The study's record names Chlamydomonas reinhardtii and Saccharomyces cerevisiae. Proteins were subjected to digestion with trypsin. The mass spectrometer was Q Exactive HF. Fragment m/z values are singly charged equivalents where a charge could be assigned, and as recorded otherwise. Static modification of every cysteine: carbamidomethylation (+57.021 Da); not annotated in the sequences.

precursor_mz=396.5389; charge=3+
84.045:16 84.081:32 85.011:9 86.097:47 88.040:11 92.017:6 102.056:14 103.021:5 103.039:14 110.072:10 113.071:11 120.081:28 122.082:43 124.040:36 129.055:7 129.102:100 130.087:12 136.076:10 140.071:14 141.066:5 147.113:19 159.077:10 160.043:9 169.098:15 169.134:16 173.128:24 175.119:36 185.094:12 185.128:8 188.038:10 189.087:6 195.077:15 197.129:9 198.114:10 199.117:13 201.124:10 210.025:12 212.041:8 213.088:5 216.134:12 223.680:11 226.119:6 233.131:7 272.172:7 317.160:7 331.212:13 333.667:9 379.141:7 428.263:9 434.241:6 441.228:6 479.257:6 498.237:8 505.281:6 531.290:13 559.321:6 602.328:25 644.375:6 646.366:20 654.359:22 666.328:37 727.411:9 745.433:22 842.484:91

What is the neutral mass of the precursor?
It is 1186.595 Da, since (m/z − 1.00728) × 3 gives that value.

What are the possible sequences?
ETDPVSVERR (confidence 99%)

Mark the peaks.
175.12 (y1) | 559.32 (y4) | 646.37 (y5) | 745.43 (y6) | 842.48 (y7) | 479.26 (y8++) | 727.41 (y6-H2O) | 213.09 (b2-H2O) | 498.24 (b9-H2O++) | 102.06 (a1) | 84.05 (imm(E-H2O)) | 88.04 (imm(D))